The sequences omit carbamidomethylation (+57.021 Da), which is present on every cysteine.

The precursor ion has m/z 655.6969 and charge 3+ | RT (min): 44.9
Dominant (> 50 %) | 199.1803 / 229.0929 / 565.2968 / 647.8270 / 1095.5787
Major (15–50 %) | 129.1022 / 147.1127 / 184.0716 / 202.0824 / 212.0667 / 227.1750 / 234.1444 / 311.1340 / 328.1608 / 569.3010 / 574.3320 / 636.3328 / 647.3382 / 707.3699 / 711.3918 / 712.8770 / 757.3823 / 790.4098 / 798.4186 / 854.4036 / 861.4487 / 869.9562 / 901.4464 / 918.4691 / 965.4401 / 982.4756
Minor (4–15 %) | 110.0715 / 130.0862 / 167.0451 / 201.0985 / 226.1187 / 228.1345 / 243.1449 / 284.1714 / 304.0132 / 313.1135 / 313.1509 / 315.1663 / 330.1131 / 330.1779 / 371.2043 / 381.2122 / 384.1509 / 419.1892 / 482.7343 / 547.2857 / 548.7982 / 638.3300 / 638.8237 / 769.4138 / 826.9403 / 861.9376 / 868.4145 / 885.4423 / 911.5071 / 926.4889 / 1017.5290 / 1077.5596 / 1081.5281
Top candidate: ILSNISNKPIQTSPTSHK
Probability correct: 99%
Molecular formula: C85H145N25O28; Precursor mass error: -0.1 ppm; Explained intensity: 33%; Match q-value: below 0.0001; Protein match: NADH dehydrogenase subunit F (HCBAA847_0673, A0AAI8MN07)
Labelled peaks: {"110.0715": "imm(H)", "129.1022": "y1-18", "130.0862": "y1-17", "147.1127": "y1", "199.1803": "a2", "227.1750": "b2", "284.1714": "y2", "315.1663": "internal LSN", "330.1779": "internal SNK", "371.2043": "y3", "569.3010": "y5", "638.3300": "y6-18", "712.8770": "y13(2+)", "757.3823": "y7", "769.4138": "y14(2+)", "861.4487": "y16-17(2+)", "868.4145": "y8-17", "869.9562": "y16(2+)", "885.4423": "y8", "1077.5596": "y10-18", "1095.5787": "y10"}
Probably mixed in: NNVQM(+15.99)AAPSFSK, 2+, precursor 655.31. Ions: b2 229.0929, y2 234.1444, b3 328.1608, y3 381.2122, y5 565.2968, y6 636.3328, y7 707.3699, y8 854.4036, y10 1081.5281

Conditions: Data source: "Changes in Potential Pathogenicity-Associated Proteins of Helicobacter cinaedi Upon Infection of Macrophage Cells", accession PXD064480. organism=Helicobacter cinaedi CCUG 18818 = ATCC BAA-847. Recorded for this sample: strain: ATCC BAA-847. Enzyme: trypsin. Data acquired on Q Exactive HF.